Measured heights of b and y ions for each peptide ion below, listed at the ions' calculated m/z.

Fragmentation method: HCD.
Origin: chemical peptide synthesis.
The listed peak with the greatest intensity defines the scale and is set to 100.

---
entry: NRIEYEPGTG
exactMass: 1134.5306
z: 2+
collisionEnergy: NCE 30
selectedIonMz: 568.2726
mz: [959.458, 805.384, 676.341, 530.757, 513.278, 480.233, 403.196, 384.235, 331.161, 271.151, 234.108, 177.087]
intensity: [14, 100, 13, 2, 11, 1, 3, 1, 48, 3, 3, 12]
annotation: ["b8", "b6", "b5", "b9++", "b4", "b8++", "b6++", "b3", "y4", "b2", "y3", "y2"]

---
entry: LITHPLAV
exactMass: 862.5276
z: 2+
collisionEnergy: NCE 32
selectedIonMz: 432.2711
mz: [750.451, 746.456, 675.419, 637.367, 562.335, 536.319, 465.282, 399.260, 373.732, 338.213, 328.223, 302.207, 281.671, 227.175, 189.123, 118.086]
intensity: [15, 14, 18, 30, 14, 6, 26, 100, 1, 3, 2, 5, 1, 16, 26, 41]
annotation: ["y7", "b7", "b6", "y6", "b5", "y5", "b4", "y4", "b7++", "b6++", "b3", "y3", "b5++", "b2", "y2", "y1"]

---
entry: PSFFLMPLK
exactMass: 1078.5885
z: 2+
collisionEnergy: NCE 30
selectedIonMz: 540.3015
mz: [982.543, 895.511, 748.443, 723.353, 601.374, 592.313, 488.290, 357.250, 260.197, 185.092, 147.113]
intensity: [100, 71, 52, 11, 24, 14, 27, 66, 11, 34, 30]
annotation: ["y8", "y7", "y6", "b6", "y5", "b5", "y4", "y3", "y2", "b2", "y1"]

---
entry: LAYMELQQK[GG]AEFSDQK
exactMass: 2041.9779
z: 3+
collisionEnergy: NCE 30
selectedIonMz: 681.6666
mz: [1564.760, 1435.718, 1322.634, 1194.575, 1066.516, 977.476, 965.454, 929.936, 849.417, 848.404, 824.378, 782.884, 753.341, 721.359, 718.362, 710.350, 661.820, 624.299, 608.275, 597.791, 533.762, 479.232, 477.230, 390.198, 348.192, 275.171, 185.128, 147.113]
intensity: [6, 8, 15, 28, 43, 4, 30, 63, 12, 41, 100, 32, 56, 8, 37, 4, 12, 61, 18, 9, 12, 6, 50, 15, 33, 47, 72, 18]
annotation: ["y12", "y11", "y10", "y9", "y8", "b8", "y15++", "y14++", "b7", "y13++", "y7", "y12++", "y6", "b6", "y11++", "b11++", "y10++", "y5", "b5", "y9++", "y8++", "b4", "y4", "y3", "b3", "y2", "b2", "y1"]

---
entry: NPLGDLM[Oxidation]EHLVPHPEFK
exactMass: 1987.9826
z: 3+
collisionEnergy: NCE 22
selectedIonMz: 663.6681
mz: [889.451, 848.412, 832.909, 804.398, 754.388, 746.884, 618.308, 568.774, 520.277, 325.187, 294.181, 212.103]
intensity: [23, 5, 100, 14, 18, 9, 9, 5, 9, 32, 9, 18]
annotation: ["y15++", "b15++", "y14++", "y13++", "y6", "y12++", "b11++", "b10++", "y4", "b3", "y2", "b2"]

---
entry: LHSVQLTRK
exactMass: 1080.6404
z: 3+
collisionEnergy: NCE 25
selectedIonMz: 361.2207
mz: [831.505, 744.473, 645.404, 565.309, 517.346, 484.785, 468.275, 437.251, 416.256, 404.262, 372.740, 338.182, 323.206, 303.214, 283.158, 259.176, 251.150, 202.634, 147.113]
intensity: [11, 6, 43, 23, 95, 100, 3, 20, 94, 89, 9, 25, 14, 8, 11, 8, 80, 5, 62]
annotation: ["y7", "y6", "y5", "b5", "y4", "y8++", "b8++", "b4", "y7++", "y3", "y6++", "b3", "y5++", "y2", "b5++", "y4++", "b2", "y3++", "y1"]

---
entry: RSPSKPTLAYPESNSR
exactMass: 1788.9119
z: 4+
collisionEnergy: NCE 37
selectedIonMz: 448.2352
mz: [938.542, 867.505, 754.421, 725.370, 689.321, 592.269, 556.320, 551.306, 469.775, 463.226, 434.256, 428.225, 400.224, 377.714, 376.194, 345.164, 327.190, 262.151, 244.140, 175.119]
intensity: [4, 1, 3, 2, 44, 48, 26, 9, 13, 100, 9, 12, 4, 4, 16, 24, 2, 11, 9, 18]
annotation: ["b9", "b8", "b7", "y13++", "y6", "y5", "b5", "b10++", "b9++", "y4", "b8++", "b4", "b11+++", "b7++", "y3", "y6++", "b6++", "y2", "b2", "y1"]

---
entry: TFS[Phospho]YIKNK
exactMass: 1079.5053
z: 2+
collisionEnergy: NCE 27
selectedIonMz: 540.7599
mz: [832.396, 692.269, 665.398, 502.335, 416.702, 416.122, 389.251, 261.156, 249.123, 147.113]
intensity: [100, 9, 54, 35, 23, 12, 53, 45, 80, 27]
annotation: ["y6", "b5", "y5", "y4", "y6++", "b3", "y3", "y2", "b2", "y1"]